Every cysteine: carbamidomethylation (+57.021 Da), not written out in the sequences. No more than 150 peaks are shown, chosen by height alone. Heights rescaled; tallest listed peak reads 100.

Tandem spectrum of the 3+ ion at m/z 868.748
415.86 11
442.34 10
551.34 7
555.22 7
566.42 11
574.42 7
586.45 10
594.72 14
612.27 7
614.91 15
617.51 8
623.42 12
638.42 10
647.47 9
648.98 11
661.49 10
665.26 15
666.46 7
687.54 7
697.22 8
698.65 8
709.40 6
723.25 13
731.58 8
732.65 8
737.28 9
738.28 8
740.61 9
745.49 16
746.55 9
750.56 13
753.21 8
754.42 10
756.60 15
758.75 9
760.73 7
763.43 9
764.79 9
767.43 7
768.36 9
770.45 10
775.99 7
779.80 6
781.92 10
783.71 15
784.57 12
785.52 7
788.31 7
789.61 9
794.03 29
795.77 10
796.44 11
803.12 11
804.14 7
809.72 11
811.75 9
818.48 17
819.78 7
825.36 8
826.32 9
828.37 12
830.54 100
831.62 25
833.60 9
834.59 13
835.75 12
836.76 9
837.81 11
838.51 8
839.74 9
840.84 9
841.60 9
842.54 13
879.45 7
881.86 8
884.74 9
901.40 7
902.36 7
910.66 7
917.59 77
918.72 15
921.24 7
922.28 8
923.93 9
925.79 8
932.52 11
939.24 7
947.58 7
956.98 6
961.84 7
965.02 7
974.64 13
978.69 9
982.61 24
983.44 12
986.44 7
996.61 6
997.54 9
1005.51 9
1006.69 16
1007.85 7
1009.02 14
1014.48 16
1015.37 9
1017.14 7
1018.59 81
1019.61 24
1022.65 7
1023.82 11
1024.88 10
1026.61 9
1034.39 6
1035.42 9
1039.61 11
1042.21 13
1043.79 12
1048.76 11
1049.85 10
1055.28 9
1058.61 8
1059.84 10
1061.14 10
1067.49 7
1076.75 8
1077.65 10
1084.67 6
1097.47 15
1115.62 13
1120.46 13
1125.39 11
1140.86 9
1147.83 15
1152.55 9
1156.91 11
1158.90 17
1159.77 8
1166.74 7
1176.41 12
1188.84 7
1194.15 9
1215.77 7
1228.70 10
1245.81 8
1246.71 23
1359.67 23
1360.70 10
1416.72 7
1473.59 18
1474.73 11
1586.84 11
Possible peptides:
1. ICFDEYWTMIGGITSPM[Oxidation]ANLIR	high, 99%
Mods: oxidation on M17; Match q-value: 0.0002; Stretches of unproven order: I1-E5, M9-I10, G12-I13, P16-M17, A18-I21
Annotated peaks:
m/z 586.45: y5
m/z 623.42: y12++
m/z 665.26: b5
m/z 666.46: b5 iso1
m/z 745.49: y14++
m/z 794.03: b13++
m/z 828.37: b6
m/z 830.54: y7
m/z 831.62: y7 iso1
m/z 917.59: y8
m/z 918.72: y8 iso1
m/z 986.44: a7
m/z 1014.48: b7
m/z 1015.37: b7 iso1
m/z 1018.59: y9
m/z 1019.61: y9 iso1
m/z 1097.47: b8-H2O
m/z 1115.62: b8
m/z 1188.84: y11
m/z 1215.77: b21++
m/z 1245.81: y12
m/z 1359.67: b10
m/z 1360.70: b10 iso1
m/z 1416.72: b11
m/z 1586.84: b13

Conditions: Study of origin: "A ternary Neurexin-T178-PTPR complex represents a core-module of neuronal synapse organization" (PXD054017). Species listed for the study: Mus musculus and Rattus norvegicus. The digesting enzyme was trypsin. MS/MS fragmentation: CID. MS2 resolution: low (0.5 m/z tolerance).